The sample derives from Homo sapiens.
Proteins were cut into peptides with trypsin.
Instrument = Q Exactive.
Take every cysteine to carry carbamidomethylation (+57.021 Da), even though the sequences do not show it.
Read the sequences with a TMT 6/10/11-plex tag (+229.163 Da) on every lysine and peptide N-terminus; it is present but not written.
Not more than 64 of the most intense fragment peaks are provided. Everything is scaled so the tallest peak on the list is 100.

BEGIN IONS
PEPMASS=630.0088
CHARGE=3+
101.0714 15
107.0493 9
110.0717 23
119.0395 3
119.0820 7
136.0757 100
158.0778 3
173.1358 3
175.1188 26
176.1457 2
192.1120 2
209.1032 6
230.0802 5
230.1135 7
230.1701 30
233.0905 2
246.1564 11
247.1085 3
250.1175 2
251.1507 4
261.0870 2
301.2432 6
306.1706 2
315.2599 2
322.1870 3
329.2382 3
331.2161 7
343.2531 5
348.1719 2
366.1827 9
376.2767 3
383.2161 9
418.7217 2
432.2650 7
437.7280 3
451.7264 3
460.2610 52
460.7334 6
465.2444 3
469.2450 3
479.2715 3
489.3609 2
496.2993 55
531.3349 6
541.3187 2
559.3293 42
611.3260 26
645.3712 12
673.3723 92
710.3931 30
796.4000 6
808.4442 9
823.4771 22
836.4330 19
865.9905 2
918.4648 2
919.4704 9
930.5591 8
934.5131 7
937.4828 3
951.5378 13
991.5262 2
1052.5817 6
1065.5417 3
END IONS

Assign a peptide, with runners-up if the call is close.
- TEVNYTQLVDLHAR: 0.99

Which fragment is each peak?
101.0714	Q immonium
110.0717	H immonium
136.0757	Y immonium
175.1188	y(1)
192.1120	y(3)^2
209.1032	int HA
230.1135	int TQ
230.1701	tag ion
246.1564	y(2)
251.1507	int LH
306.1706	y(5)^2
322.1870	int LHA
331.2161	b(1)
383.2161	y(3)
432.2650	a(2)
460.2610	b(2)
465.2444	int VDLH
479.2715	y(4)-NH3
496.2993	y(4)
531.3349	a(3)
541.3187	b(3)-H2O
559.3293	b(3)
611.3260	y(5)
673.3723	b(4)
710.3931	y(6)
808.4442	a(5)
823.4771	y(7)
836.4330	b(5)
919.4704	b(6)-H2O
934.5131	y(8)-NH3
937.4828	b(6)
951.5378	y(8)
1052.5817	y(9)
1065.5417	b(7)

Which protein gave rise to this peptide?
Phospholipid hydroperoxide glutathione peroxidase GPX4 (GPX4, P36969), residues 76 to 89.